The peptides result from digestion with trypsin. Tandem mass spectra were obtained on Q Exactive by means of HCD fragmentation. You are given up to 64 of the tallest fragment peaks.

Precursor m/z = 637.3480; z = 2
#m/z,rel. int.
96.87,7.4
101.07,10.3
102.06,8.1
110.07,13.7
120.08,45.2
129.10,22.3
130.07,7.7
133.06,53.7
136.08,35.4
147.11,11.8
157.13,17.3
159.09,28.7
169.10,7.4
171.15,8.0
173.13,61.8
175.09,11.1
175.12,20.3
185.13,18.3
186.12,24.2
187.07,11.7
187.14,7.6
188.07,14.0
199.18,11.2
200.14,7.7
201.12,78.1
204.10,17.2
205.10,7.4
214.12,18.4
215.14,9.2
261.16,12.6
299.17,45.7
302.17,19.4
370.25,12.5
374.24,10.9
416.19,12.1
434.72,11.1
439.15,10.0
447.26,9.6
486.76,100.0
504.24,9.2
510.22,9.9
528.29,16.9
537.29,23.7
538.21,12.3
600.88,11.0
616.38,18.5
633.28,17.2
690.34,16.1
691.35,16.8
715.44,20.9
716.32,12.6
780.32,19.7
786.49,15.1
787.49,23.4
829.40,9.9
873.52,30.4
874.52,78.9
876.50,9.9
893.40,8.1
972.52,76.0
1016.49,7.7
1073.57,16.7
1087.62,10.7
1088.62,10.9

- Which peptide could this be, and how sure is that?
  * SLTPC[+57.0215]VLELGGK (confidence 99%)

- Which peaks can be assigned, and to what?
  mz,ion
102.06,imm(E)
129.10,y1-H2O
147.11,y1
173.13,a2
186.12,y2-H2O
201.12,b2
261.16,y3
302.17,b3
374.24,y4
486.76,y9++
528.29,y10-H2O++
537.29,y10++
715.44,y7
972.52,y9
1073.57,y10

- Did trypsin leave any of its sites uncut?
  No site was missed.

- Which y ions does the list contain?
  y1, y3, y4, y7, y9 and y10.